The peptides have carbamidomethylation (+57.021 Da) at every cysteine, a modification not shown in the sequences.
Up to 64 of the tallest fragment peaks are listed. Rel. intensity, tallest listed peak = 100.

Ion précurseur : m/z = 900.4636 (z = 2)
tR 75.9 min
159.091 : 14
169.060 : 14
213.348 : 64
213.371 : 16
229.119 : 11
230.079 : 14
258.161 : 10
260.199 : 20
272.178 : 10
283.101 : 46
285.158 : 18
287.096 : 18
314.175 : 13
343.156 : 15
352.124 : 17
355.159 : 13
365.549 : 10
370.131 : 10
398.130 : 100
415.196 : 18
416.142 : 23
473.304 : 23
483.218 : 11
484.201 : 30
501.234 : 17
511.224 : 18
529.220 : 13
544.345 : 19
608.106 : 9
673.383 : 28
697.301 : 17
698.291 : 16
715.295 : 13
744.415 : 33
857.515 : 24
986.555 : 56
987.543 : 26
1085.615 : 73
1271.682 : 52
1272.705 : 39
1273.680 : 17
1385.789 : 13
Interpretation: EGNDLWVELAEANVLK
Certainty: very strong
Modified residues: none
Chemical formula: C80H126N20O27
Monoisotopic mass: 1798.9101 Da
Matched intensity: 62%
Cleavages seen: 10 of 15
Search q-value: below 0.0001
Organism: Mycobacterium tuberculosis
Observed mass: 1798.913 Da
Fragment annotation: {"b4-H2O": 398.130, "y10": 1085.615, "y9": 986.555, "y11": 1271.682, "b3-H2O": 283.101, "y7": 744.415, "y6": 673.383, "y8": 857.515, "y4": 473.304, "b4": 416.142, "y2": 260.199, "y5": 544.345, "b5-H2O": 511.224, "internal-DLW": 415.196, "internal-GND": 287.096, "b6-H2O": 697.301, "b6-NH3": 698.291, "b2-H2O": 169.060, "imm(W)": 159.091, "b5": 529.220, "b6": 715.295}

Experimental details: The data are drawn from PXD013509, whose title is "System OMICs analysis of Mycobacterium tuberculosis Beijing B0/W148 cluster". Organism: Mycobacterium tuberculosis. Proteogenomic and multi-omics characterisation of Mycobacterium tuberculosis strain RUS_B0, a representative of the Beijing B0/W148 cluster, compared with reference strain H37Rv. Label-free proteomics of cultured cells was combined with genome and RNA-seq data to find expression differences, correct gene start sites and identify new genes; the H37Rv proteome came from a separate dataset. The sample: material: cells; medium: Middlebrook 7H9 with OADC; extract: whole-cell lysate, in-gel trypsin digest. enzyme=trypsin. Instrument: Q Exactive.